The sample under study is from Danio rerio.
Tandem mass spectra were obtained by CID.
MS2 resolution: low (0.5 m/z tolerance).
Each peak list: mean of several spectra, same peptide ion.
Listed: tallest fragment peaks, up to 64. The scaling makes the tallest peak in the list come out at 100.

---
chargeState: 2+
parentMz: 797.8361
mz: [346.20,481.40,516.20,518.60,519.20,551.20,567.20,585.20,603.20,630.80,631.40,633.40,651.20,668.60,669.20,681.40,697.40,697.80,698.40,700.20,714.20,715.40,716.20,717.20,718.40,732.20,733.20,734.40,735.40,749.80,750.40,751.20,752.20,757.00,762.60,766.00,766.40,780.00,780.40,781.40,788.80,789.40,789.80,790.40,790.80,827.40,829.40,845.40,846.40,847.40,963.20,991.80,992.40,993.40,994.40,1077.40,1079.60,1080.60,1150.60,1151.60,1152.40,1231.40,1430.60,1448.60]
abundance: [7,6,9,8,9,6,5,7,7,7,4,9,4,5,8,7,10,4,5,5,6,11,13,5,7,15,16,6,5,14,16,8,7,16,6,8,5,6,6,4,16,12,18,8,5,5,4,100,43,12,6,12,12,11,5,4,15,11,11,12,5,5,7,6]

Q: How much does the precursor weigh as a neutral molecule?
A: 1593.658 Da, from (m/z − 1.00728) × 2.

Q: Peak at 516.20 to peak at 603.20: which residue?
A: Taking the difference yields 87.00, in agreement with serine (S), residue mass 87.03.

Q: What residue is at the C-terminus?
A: K = lysine.

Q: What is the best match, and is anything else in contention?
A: NSDQASM[+15.9949]PDDTAAQK [high]

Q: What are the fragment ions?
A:
346.20,y3
633.40,y6
845.40,y8
992.40,y9
1079.60,y10
1150.60,y11
697.40,y13(2+)
516.20,b5
603.20,b6
750.40,b7
1077.40,b10
1448.60,b14
827.40,y8-H2O
585.20,b6-H2O
733.20,b7-NH3
829.40,b8-H2O
1231.40,b12-H2O
1430.60,b14-H2O
732.20,b7-H2O or y14-H2O(2+)
788.80,parent-H2O(2+)
789.80,parent-NH3(2+)
846.40,y8 isotope
1080.60,y10 isotope

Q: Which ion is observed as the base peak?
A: The m/z 845.40 peak is y8, meaning the last 8 residues (PDDTAAQK), charge 1+.

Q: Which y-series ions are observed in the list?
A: y3, y6, y8, y9, y10, y11 and y13.

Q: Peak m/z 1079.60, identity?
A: The ion y10 gives the peak at m/z 1079.60; it corresponds to the last 10 residues (SMPDDTAAQK), charge 1+.

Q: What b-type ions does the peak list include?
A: b5, b6, b7, b10 and b14.